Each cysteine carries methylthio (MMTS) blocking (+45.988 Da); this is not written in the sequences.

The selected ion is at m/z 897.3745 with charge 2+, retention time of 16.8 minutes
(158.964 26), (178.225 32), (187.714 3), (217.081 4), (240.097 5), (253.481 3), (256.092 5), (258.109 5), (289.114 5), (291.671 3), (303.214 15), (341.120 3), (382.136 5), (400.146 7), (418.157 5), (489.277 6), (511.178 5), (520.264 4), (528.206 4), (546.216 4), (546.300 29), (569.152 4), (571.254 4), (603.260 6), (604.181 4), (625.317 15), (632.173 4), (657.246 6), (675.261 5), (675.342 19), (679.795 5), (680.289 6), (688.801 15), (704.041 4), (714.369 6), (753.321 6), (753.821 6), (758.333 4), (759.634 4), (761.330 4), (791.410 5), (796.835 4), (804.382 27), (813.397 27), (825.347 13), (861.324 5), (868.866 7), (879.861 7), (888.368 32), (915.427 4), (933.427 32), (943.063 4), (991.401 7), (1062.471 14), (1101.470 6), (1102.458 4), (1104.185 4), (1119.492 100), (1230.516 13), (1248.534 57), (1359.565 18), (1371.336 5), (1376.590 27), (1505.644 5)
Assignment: GSGSEQEGEEEEGGERK
Estimated probability: 99%
Also possible: none found
Mods: none | Elemental formula: C68H108N22O35 | Calculated mass: 1792.7347 Da | Share of listed intensity explained: 71% | Cleavages seen: 14 of 16 | Source protein: RNA polymerase-associated protein CTR9 homolog (Ctr9, Q62018) | Taxon: Mus musculus | Order not shown by the fragments: G14-E15, R16-K17
Identified fragments: 217.081: internal SE; 240.097: internal EQ-H2O; 258.109: internal EQ; 289.114: b4; 303.214: y2; 400.146: b5-H2O; 418.157: b5; 489.277: y4; 528.206: b6-H2O; 546.216: b6; 546.300: y5; 657.246: b7-H2O; 675.261: b7; 675.342: y6; 679.795: y12-H2O++; 680.289: y12-NH3++; 688.801: y12++; 753.321: y13++; 753.821: y13++ 13C; 796.835: y14++; 804.382: y7; 825.347: y15++; 861.324: b9; 868.866: y16++; 888.368: precursor-H2O++; 915.427: y8-H2O; 933.427: y8; 1062.471: y9; 1101.470: y10-H2O; 1102.458: y10-NH3; 1119.492: y10; 1230.516: y11-H2O; 1248.534: y11; 1359.565: y12-NH3; 1376.590: y12; 1505.644: y13

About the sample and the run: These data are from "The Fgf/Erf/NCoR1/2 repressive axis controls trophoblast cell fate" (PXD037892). The biological source of the sample is Mus musculus. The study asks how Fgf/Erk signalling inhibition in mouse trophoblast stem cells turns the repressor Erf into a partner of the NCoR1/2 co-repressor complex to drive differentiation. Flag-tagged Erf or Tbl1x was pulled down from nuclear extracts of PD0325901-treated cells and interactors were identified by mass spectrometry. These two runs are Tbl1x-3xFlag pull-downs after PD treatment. Anti-FLAG M2 co-immunoprecipitation from nuclear extracts of Tbl1x-3xFlag trophoblast stem cells; on-bead trypsin/LysC digestion; nano RSLC coupled to Orbitrap Fusion Lumos or Q Exactive HF. The sample: strain: TSGFP trophoblast stem cell line; material: trophoblast stem cells; genotype: Tbl1x-3xFlag overexpression; treatment: PD0325901; dose: 3 µM; extract: anti-FLAG co-immunoprecipitation of nuclear extract, on-bead digest; method: Orbitrap Fusion Lumos. Proteins were digested with trypsin. MS2 fragmentation method: HCD.